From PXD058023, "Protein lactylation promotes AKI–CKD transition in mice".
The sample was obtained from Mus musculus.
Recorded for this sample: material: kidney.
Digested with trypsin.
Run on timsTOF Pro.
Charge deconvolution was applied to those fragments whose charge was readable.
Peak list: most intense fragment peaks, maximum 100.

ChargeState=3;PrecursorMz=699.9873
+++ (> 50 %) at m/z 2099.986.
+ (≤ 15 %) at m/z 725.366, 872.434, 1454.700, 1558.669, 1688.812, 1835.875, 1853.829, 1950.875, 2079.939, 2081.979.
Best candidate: FPGYDSESK(hib)EFNAEVHR
Match confidence: 0.30
Other candidates: anything else, probability 0.70
Neutral mass: 2096.940 Da
Fragment matches: y6 725.366, y7 872.434, b13 1558.669, y15 1853.829, y16 1950.875